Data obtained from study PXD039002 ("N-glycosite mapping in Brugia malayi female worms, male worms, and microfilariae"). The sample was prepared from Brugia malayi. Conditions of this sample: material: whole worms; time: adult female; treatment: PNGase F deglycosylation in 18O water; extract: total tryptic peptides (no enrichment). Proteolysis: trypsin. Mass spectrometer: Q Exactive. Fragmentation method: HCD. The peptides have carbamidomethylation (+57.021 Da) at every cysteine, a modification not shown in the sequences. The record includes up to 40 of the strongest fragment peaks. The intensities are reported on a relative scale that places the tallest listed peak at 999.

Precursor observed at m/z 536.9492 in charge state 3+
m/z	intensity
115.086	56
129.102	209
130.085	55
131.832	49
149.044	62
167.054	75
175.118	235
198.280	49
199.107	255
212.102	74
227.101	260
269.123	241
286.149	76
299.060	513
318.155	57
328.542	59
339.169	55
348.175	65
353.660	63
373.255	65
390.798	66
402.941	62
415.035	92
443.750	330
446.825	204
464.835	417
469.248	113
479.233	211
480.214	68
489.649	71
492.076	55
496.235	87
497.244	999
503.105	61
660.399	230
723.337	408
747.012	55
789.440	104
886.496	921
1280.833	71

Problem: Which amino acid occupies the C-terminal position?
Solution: R = arginine.

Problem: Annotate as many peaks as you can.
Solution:
175.12  y(1) +R
373.26  y(3) +VV
660.40  y(6) +STV
789.44  y(7) +E
886.50  y(8) +P
443.75  y(8)++
286.15  b(2) +ER
497.24  b(4) +PN
723.34  b(6) +PE
269.12  b(2)-NH3
479.23  b(4)-H2O
480.21  b(4)-NH3
353.66  b(6)-NH3++
469.25  a(4)
199.11  internal PE-CO
212.10  internal PN
227.10  internal PE

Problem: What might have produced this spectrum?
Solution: {"ERPNPEPESTVVVR": "99%"}